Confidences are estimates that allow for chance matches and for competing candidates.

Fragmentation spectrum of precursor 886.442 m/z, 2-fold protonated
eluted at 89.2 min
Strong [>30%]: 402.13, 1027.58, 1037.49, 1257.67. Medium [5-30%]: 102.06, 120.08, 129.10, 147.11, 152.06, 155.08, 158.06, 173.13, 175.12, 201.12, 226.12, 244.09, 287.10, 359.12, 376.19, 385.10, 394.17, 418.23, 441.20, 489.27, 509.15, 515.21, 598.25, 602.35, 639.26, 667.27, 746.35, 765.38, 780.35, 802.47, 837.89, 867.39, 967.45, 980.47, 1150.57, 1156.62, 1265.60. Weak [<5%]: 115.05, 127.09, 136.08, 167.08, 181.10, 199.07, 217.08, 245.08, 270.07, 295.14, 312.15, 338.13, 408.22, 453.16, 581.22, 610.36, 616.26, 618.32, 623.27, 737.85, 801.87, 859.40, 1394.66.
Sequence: [Carbamyl]-NEDITEPQSILAAAEK, probability 0.99
PTMs: carbamylation on the N-terminus; Chemical formula: C74H122N20O30; Precursor neutral mass: 1770.869 Da; Order taken from the database: P7-Q8, S9-I10, A13-E15
Assigned peaks: imm. E (102.06), y1-H2O (129.10), y1 (147.11), b1 (158.06), int(SI-CO) (173.13), int(SI) (201.12), int(ED-CO) (217.08), int(PQ) (226.12), int(ED) (245.08), b2-NH3 (270.07), b2 (287.10), b3-NH3 (385.10), b3 (402.13), y4 (418.23), y5 (489.27), b4 (515.21), b5-H2O (598.25), y6 (602.35), int(PQSILA) (610.36), b5 (616.26), y8 (802.47), y10 (1027.58), y11 (1156.62), y12 (1257.67), b11-H2O (1265.60)

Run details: The sample comes from Homo sapiens. Digestion was done with trypsin. Fragmentation was carried out by HCD.